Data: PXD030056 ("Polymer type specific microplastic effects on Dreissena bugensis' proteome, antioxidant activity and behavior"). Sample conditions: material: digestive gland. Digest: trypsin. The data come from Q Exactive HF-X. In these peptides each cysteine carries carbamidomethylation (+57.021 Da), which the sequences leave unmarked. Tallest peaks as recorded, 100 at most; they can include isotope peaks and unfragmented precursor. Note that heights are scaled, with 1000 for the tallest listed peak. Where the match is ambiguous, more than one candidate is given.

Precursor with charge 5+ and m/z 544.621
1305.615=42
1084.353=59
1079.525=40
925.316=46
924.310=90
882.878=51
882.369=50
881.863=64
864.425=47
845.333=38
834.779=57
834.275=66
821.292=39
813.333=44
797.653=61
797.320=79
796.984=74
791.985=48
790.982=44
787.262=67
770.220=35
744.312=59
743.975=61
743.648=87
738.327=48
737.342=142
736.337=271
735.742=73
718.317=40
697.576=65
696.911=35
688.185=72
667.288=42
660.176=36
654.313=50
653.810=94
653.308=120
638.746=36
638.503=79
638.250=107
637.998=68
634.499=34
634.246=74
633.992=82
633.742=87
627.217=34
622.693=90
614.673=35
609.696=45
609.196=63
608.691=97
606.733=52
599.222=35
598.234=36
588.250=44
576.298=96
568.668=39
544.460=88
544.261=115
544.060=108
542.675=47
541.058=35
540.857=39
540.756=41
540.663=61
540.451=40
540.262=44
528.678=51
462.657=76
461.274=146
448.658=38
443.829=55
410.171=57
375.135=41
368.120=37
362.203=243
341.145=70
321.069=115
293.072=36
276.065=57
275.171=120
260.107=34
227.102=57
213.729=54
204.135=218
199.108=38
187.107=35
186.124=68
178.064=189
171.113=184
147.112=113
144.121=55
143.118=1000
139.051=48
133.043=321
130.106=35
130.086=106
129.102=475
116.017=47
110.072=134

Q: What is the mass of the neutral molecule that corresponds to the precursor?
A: Subtract 1.00728 from the m/z and multiply the result by 5: 2718.069 Da.

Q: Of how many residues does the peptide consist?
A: Peptide length = 23 residues.

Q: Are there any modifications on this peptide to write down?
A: No reportable modification.

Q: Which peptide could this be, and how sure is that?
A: AVCCDDHVHCCPENTKCDVSAGK, probability 99%

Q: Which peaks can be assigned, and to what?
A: H immonium (110.07) | y1-18 (129.10) | y1-17 (130.09) | y1-18 iso1 (130.11) | C(cam) immonium (133.04) | a2 (143.12) | a2 iso1 (144.12) | y1 (147.11) | b2 (171.11) | y2-18 (186.12) | y2-17 (187.11) | int(PE-28) (199.11) | y2 (204.14) | int(PE) (227.10) | int(VC) (260.11) | y3 (275.17) | int(CD) (276.07) | int(CC-28) (293.07) | int(CC) (321.07) | int(PEN) (341.15) | y4 (362.20) | int(DDH) (368.12) | int(CDV) (375.14) | y5 (461.27) | y10^2 (540.26) | y6 (576.30) | y15^3 (588.25) | y12^2 (653.31) | y12^2 iso1 (653.81) | y12^2 iso2 (654.31) | y7-18 (718.32) | y7 (736.34) | y7 iso1 (737.34) | y19^3 (743.65) | y19^3 iso1 (743.98) | y19^3 iso2 (744.31) | y20^3 (796.98) | y20^3 iso1 (797.32) | y20^3 iso2 (797.65) | y14^2 (813.33) | y8 (864.43) | y15^2 (881.86) | y15^2 iso1 (882.37) | y15^2 iso2 (882.88) | y10 (1079.53) | y12 (1305.62)

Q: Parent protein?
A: Granulins domain-containing protein (DPMN_059675, A0A9D4C4F7, Dreissena polymorpha), residues 177 to 199.